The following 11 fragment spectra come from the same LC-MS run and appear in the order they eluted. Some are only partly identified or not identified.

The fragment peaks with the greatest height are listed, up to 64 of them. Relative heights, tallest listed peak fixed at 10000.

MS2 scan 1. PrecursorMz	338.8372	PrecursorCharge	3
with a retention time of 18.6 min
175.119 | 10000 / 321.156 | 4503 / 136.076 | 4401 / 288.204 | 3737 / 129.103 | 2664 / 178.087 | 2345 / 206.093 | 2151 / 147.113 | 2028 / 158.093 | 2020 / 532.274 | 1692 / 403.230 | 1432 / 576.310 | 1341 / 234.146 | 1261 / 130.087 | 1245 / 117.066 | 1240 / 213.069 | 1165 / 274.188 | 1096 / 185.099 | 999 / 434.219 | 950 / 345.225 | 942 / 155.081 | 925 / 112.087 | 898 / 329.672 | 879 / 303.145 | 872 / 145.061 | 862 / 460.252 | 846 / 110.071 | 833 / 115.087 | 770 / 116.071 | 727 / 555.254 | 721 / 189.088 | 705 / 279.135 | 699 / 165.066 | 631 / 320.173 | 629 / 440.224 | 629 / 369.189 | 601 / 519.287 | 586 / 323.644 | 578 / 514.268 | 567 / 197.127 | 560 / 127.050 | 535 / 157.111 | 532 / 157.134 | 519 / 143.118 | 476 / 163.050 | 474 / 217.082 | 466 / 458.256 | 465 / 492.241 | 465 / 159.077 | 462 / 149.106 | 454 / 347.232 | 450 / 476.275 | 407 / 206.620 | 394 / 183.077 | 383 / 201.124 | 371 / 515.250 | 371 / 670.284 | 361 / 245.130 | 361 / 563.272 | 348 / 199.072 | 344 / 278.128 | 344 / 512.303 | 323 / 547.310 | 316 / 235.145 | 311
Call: PRDADDAVR - very high
Modified residues: none
Explained intensity: 29%
Peptide ends: one end was not made by the enzyme
Peak assignments:
  175.119 y1
  274.188 y2
  345.225 y3
  460.252 y4
  369.189 b3
  185.099 b3²⁺
  440.224 b4
  555.254 b5
  278.128 b5²⁺
  670.284 b6
  157.111 y1-H2O
  158.093 y1-NH3
  279.135 y5-H2O²⁺
  112.087 immonium R-NH3

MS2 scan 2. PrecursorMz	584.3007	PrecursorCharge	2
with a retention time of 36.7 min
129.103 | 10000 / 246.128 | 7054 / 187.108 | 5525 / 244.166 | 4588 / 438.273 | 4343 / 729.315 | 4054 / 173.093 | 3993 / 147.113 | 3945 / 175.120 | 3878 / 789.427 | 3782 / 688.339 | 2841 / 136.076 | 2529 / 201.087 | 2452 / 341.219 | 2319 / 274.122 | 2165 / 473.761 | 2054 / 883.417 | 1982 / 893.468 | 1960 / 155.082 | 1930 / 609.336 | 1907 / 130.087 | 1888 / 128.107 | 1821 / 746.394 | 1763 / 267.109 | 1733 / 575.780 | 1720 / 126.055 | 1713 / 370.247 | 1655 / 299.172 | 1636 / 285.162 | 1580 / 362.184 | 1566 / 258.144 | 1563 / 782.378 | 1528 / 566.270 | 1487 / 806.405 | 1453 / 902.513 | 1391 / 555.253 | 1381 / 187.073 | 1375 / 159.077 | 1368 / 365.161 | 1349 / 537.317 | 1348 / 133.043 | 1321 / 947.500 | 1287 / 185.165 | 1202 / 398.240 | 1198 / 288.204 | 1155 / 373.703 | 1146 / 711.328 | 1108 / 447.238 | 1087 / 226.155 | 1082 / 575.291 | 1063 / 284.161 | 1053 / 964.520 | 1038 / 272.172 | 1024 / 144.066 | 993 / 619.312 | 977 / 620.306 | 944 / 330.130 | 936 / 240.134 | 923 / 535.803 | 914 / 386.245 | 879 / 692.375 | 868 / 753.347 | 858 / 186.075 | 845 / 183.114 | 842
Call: C(cam)IFHGNPPPK at M+1 - high
Modified residues: carbamidomethylation on C1
Explained intensity: 40%
Peak assignments:
  147.113 y1
  244.166 y2
  341.219 y3
  438.273 y4
  609.336 y6
  746.394 y7
  373.703 y7²⁺
  893.468 y8
  447.238 y8²⁺
  274.122 b2
  729.315 b6
  365.161 b6²⁺
  129.103 y1-H2O
  130.087 y1-NH3
  226.155 y2-H2O
  133.043 a1
  246.128 a2

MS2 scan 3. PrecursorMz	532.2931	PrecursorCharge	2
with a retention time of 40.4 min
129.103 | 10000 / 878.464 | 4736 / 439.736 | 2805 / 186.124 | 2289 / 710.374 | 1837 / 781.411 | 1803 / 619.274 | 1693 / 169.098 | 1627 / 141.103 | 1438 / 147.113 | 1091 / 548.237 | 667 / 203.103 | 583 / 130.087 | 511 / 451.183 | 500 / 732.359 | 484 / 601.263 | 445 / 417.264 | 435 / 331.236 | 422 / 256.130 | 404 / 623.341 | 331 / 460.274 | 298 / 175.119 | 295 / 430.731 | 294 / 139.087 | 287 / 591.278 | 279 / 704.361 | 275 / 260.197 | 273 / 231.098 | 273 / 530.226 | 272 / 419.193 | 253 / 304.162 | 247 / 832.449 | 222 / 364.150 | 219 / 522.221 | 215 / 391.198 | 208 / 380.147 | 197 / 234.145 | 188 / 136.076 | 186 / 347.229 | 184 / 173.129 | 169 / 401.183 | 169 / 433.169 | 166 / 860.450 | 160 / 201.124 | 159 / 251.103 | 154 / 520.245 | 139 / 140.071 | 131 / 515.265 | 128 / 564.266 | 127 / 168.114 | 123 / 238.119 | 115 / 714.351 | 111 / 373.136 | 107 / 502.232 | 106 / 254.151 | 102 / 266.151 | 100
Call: GKPASYEAIK - very high
Modified residues: none
Explained intensity: 81%
Peptide ends: one end was not made by the enzyme
Peak assignments:
  147.113 y1
  260.197 y2
  331.236 y3
  460.274 y4
  623.341 y5
  710.374 y6
  781.411 y7
  878.464 y8
  439.736 y8²⁺
  186.124 b2
  129.103 y1-H2O
  130.087 y1-NH3
  860.450 y8-H2O
  430.731 y8-H2O²⁺
  168.114 b2-H2O
  169.098 b2-NH3
  266.151 b3-NH3
  238.119 internal-PAS-H2O
  251.103 internal-SY
  256.130 internal-PAS
  364.150 internal-YEA
  380.147 internal-SYE
  419.193 internal-PASY
  451.183 internal-ASYE
  548.237 internal-PASYE
  619.274 internal-PASYEA
  136.076 immonium Y

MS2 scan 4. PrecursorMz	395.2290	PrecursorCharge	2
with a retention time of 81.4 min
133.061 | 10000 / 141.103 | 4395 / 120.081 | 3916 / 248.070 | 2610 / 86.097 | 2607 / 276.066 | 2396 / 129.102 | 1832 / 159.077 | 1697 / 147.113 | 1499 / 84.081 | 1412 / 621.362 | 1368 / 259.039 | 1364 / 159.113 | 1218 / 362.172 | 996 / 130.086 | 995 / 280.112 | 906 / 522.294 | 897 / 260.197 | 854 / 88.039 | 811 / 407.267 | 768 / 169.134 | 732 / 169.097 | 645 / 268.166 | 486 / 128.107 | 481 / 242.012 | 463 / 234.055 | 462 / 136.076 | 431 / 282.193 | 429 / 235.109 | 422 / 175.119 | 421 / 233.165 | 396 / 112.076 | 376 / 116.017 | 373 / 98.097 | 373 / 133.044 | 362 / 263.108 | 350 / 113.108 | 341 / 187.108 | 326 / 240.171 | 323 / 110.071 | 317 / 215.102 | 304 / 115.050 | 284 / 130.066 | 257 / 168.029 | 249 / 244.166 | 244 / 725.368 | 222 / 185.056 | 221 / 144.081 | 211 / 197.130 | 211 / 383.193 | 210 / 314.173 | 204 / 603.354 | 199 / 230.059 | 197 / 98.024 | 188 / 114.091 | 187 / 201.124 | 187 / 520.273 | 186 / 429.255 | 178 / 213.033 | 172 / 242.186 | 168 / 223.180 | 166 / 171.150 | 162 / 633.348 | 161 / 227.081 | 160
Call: S(-h2o)VVDFLK - high
Modified residues: dehydration on S1
Explained intensity: 44%
Peak assignments:
  147.113 y1
  260.197 y2
  407.267 y3
  522.294 y4
  621.362 y5
  169.097 b2
  268.166 b3
  383.193 b4
  129.102 y1-H2O
  130.086 y1-NH3
  242.186 y2-H2O
  603.354 y5-H2O
  141.103 a2
  240.171 a3
  314.173 internal-VVD
  362.172 internal-VDF
  84.081 immonium K-NH3
  86.097 immonium L/I
  88.039 immonium D
  120.081 immonium F

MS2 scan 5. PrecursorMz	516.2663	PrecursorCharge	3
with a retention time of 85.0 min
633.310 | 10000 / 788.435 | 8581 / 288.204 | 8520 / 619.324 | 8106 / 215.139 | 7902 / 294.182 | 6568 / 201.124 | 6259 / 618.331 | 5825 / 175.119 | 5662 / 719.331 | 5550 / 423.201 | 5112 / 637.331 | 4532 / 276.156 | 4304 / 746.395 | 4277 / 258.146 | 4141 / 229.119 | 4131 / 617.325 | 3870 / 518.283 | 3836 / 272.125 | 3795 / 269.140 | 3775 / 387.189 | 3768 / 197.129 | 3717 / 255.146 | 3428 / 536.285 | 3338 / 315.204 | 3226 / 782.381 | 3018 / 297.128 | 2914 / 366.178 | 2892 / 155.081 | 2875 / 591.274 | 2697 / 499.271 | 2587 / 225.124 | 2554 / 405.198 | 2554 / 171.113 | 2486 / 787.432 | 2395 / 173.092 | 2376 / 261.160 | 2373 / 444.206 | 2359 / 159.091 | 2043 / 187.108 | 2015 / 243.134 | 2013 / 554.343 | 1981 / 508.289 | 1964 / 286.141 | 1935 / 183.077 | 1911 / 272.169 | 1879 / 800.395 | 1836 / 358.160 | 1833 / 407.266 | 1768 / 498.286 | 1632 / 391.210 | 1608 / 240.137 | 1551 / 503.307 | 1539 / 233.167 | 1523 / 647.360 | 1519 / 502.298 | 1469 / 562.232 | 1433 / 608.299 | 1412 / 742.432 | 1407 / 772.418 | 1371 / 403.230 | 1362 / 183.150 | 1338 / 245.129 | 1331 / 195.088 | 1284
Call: DIHGITYLDLEEK at M+1 - very high
Modified residues: none
Explained intensity: 36%
Peak assignments:
  276.156 y2
  405.198 y3
  518.283 y4
  633.310 y5
  746.395 y6
  229.119 b2
  366.178 b3
  423.201 b4
  536.285 b5
  637.331 b6
  800.395 b7
  258.146 y2-H2O
  387.189 y3-H2O
  619.324 b6-H2O
  782.381 b7-H2O
  201.124 a2
  508.289 a5
  358.160 internal-DLE

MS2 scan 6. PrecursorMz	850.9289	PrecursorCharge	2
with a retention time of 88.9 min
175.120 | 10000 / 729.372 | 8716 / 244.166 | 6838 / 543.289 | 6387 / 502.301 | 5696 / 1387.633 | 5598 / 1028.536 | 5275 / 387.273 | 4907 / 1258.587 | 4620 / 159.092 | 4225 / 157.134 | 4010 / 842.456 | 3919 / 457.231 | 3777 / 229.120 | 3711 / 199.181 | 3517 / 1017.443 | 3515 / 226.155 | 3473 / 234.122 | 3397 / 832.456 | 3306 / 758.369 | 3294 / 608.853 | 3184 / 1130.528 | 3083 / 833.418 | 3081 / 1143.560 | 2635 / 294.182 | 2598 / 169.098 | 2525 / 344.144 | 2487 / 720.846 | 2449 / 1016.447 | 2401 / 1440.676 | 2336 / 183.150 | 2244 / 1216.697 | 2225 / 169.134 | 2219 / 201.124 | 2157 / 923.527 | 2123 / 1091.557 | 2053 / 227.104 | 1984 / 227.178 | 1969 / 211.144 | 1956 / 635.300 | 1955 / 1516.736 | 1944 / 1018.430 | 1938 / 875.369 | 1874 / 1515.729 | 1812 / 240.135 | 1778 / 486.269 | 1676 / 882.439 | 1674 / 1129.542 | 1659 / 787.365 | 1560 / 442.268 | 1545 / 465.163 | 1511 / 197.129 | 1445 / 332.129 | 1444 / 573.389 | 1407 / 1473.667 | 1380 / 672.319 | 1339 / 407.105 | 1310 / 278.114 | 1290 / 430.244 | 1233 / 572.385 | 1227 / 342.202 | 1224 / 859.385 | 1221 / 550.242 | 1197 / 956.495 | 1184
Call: AIKEDDWIWGPVDR at M+1 - very high
Modified residues: none
Explained intensity: 37%
Peak assignments:
  175.120 y1
  486.269 y4
  543.289 y5
  729.372 y6
  842.456 y7
  1028.536 y8
  1143.560 y9
  1258.587 y10
  1387.633 y11
  1515.729 y12
  758.369 y12²⁺
  442.268 b4
  672.319 b6
  157.134 a2
  159.092 immonium W
  1516.736 y12 iso1

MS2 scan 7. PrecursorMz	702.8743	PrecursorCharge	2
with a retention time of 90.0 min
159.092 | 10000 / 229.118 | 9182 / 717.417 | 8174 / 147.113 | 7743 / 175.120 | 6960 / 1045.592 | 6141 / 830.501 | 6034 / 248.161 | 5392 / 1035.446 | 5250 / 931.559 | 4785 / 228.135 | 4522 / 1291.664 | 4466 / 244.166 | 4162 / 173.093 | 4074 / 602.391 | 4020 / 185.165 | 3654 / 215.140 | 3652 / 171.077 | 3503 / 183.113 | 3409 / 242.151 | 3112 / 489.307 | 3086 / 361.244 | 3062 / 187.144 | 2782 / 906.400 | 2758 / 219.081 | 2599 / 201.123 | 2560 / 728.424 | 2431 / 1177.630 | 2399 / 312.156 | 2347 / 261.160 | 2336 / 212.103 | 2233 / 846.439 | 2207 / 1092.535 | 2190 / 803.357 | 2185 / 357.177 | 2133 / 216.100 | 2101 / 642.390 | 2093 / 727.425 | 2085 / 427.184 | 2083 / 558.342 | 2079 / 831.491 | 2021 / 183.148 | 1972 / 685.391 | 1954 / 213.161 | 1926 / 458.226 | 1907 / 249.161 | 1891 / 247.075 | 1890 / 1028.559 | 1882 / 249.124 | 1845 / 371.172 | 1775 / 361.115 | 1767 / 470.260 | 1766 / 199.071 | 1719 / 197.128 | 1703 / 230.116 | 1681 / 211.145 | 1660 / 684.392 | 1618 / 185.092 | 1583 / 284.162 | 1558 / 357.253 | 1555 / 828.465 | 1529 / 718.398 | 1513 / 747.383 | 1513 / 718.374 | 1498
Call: IN(deam)MNTIDIQITK - very high
Modified residues: deamidation on N2
Explained intensity: 37%
Peak assignments:
  147.113 y1
  248.161 y2
  361.244 y3
  489.307 y4
  602.391 y5
  717.417 y6
  830.501 y7
  931.559 y8
  1045.592 y9
  1291.664 y11
  229.118 b2
  803.357 b7
  1028.559 y9-NH3
  201.123 a2
  357.177 internal-DIQ
  470.260 internal-IDIQ

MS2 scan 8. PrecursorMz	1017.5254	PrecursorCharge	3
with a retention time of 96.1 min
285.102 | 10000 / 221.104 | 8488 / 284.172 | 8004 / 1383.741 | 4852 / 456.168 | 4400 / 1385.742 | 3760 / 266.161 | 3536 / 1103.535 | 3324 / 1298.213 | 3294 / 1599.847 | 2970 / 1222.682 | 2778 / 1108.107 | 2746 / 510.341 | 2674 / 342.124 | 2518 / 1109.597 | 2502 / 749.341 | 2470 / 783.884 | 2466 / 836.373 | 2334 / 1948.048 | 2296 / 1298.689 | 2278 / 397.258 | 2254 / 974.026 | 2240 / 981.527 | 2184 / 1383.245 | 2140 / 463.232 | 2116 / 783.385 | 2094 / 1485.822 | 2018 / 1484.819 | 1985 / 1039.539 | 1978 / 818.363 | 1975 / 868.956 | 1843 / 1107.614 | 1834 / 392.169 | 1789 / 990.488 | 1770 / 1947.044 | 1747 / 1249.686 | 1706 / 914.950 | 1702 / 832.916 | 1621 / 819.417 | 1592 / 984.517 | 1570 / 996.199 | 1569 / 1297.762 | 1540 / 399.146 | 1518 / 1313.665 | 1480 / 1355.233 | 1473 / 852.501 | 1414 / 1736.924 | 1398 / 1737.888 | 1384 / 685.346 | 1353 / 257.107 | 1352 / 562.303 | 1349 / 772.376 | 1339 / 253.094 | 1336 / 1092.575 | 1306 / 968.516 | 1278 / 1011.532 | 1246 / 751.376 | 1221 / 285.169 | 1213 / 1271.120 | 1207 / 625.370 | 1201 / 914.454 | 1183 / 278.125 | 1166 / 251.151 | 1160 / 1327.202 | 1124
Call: M(ox)HGGGPPVSPGLPLHDVYLQENLDLLHK at M+1 - high; or MH(ox)GGGPPVSPGLPLHDVYLQENLDLLHK at M+1 - very low
The doubt is over which residue is modified.
Modified residues: oxidation on M1
Explained intensity: 81%
Peak assignments (first sequence):
  284.172 y2
  397.258 y3
  510.341 y4
  625.370 y5
  852.501 y7
  1109.597 y9
  1222.682 y10
  1385.742 y11
  1484.819 y12
  1599.847 y13
  1736.924 y14
  868.956 y14²⁺
  1947.044 y16
  974.026 y16²⁺
  1107.614 y19²⁺
  1383.245 y26²⁺
  285.102 b2
  342.124 b3
  399.146 b4
  456.168 b5
  749.341 b8
  836.373 b9
  1103.535 b12
  1313.665 b14
  783.385 b16²⁺
  832.916 b17²⁺
  914.454 b18²⁺
  266.161 y2-H2O
  1092.575 y9-NH3
  221.104 b2-CH4SO
  278.125 b3-CH4SO
  392.169 b5-CH4SO
  685.346 b8-CH4SO
  772.376 b9-CH4SO
  818.363 b9-H2O
  1039.539 b12-CH4SO
  257.107 a2
  251.151 internal-LH
  253.094 internal-HD
  463.232 internal-PLHD
  562.303 internal-PLHDV
  783.884 b16²⁺ iso1
  914.950 b18²⁺ iso1
  1108.107 y19²⁺ iso1
  1383.741 y26²⁺ iso1
  1485.822 y12 iso1
  1948.048 y16 iso1

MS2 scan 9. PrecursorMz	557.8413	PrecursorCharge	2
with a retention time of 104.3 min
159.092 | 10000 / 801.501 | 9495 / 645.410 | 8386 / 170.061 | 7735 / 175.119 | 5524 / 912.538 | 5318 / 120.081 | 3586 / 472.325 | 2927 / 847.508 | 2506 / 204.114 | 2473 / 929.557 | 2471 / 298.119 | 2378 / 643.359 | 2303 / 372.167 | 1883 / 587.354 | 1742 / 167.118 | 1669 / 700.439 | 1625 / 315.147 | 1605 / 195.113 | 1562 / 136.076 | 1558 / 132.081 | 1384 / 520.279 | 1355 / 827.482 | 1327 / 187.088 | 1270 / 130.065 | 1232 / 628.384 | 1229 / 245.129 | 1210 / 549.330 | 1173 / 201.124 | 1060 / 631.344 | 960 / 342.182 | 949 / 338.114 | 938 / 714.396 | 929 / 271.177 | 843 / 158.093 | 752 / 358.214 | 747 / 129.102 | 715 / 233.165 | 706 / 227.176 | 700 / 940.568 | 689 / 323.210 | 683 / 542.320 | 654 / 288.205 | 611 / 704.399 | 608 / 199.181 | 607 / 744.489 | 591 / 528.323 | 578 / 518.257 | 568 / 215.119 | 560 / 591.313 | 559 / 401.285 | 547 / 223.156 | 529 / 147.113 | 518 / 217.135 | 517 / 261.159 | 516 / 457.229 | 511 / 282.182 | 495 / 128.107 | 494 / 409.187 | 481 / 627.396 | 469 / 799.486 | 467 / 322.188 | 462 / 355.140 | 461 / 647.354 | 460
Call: (ac)-LARLM(ox)ALLR - low
Peak assignments:
  175.119 y1
  288.205 y2
  401.285 y3
  472.325 y4
  643.359 b5
  322.188 b5²⁺
  714.396 b6
  827.482 b7
  940.568 b8
  158.093 y1-NH3
  271.177 y2-NH3
  358.214 y6-NH3²⁺
  128.107 a1
  799.486 a7
  549.330 precursor-NH3²⁺

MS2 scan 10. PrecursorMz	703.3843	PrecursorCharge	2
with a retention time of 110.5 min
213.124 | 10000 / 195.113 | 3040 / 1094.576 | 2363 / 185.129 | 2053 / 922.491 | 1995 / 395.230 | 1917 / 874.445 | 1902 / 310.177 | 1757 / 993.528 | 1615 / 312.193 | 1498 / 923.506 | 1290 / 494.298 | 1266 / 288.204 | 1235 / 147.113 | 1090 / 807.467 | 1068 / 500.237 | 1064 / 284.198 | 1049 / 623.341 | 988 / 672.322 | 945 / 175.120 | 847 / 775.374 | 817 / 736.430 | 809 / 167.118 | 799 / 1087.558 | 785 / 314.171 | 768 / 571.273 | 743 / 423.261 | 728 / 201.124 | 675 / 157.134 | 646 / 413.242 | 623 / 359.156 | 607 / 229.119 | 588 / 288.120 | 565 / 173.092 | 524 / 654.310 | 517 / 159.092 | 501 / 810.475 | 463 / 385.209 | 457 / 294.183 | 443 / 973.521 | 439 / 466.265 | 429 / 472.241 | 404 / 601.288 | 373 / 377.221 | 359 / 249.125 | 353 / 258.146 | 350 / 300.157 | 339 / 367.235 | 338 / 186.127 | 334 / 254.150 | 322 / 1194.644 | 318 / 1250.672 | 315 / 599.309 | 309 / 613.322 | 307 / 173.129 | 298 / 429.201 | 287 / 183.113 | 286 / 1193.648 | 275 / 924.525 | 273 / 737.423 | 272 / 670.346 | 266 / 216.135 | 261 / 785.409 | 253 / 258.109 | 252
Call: (ac)-LGVTADAIEAIYK - high
Modified residues: acetylation on the N-terminus
Explained intensity: 70%
Peak assignments:
  147.113 y1
  310.177 y2
  423.261 y3
  494.298 y4
  623.341 y5
  736.430 y6
  807.467 y7
  922.491 y8
  993.528 y9
  1094.576 y10
  1193.648 y11
  1250.672 y12
  213.124 b2
  312.193 b3
  413.242 b4
  599.309 b6
  670.346 b7
  195.113 b2-H2O
  294.183 b3-H2O
  395.230 b4-H2O
  466.265 b5-H2O
  185.129 a2
  284.198 a3
  173.092 internal-TA
  173.129 internal-VT-CO
  183.113 internal-VT-H2O
  201.124 internal-VT
  258.109 internal-ADA
  258.146 internal-GVT
  288.120 internal-TAD
  300.157 internal-DAI
  314.171 internal-AIE
  359.156 internal-TADA
  385.209 internal-AIEA
  429.201 internal-DAIE
  1194.644 y11 iso1

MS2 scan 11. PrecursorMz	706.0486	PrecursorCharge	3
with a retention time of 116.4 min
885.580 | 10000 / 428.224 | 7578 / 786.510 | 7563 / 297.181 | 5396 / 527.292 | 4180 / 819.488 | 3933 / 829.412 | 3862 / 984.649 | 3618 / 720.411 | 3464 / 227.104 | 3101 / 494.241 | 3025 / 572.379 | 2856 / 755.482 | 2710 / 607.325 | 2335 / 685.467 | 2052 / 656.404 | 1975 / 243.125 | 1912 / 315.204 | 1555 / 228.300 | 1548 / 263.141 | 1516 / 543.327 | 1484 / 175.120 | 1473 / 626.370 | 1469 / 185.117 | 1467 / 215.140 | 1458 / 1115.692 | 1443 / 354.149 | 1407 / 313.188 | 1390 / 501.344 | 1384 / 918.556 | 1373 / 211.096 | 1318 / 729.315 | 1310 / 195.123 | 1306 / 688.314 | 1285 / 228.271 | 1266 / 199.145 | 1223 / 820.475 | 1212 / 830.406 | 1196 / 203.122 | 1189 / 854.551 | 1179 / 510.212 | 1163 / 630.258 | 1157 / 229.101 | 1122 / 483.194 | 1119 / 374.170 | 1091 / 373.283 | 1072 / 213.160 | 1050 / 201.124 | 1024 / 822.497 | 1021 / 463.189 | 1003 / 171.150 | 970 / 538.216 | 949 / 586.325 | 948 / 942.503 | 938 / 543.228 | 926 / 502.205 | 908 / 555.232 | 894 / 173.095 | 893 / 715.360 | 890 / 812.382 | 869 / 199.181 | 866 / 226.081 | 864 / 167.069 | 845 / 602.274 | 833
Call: C(pyrocam)IPEFVLENIVVLITM(ox)AR - moderate
Peak assignments:
  175.120 y1
  494.241 y4
  607.325 y5
  720.411 y6
  819.488 y7
  918.556 y8
  354.149 b3
  483.194 b4
  630.258 b5
  543.327 y5-CH4SO
  755.482 y7-CH4SO
  854.551 y8-CH4SO
  229.101 a2

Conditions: The specimen is from Bombyx mori. Digest: trypsin. How were the spectra acquired? On Orbitrap Exploris 480, using HCD.